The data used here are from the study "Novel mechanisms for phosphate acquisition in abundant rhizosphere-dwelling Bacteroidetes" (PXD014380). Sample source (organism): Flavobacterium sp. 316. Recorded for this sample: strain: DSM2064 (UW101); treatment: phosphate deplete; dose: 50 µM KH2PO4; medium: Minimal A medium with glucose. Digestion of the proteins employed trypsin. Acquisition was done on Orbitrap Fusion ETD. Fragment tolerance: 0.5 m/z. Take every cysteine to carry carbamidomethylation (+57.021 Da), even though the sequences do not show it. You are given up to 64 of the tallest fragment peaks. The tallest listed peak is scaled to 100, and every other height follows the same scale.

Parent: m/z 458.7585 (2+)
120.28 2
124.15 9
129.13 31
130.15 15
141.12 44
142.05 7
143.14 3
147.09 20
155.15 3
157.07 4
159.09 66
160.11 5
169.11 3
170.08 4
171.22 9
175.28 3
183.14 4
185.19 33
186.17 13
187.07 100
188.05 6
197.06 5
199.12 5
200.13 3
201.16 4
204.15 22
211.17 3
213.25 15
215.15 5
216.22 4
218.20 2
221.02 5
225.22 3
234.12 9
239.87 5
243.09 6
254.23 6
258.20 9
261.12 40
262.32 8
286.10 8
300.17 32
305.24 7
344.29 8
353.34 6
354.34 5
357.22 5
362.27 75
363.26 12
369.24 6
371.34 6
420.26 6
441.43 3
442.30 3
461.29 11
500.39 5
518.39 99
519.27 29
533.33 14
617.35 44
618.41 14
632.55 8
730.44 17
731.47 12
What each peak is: 187.07 is b2 | 518.39 is y6 | 362.27 is y4 | 159.09 is a2 | 617.35 is y7 | 261.12 is y3 | 300.17 is b3 | 129.13 is y1-H2O | 519.27 is y6 M+1 | 204.15 is y2 | 147.09 is y1 | 730.44 is y8 | 618.41 is y7 M+1 | 363.26 is y4 M+1 | 461.29 is y5 | 344.29 is y4-H2O | 169.11 is b2-H2O
Proposed peptide: GELVGVTGGK, confident
Modifications: none
Chemical formula: C39H69N11O14
Explained intensity: 64%
Backbone bonds with an ion: 8 of 9
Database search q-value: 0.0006
Order taken from the database: G1-E2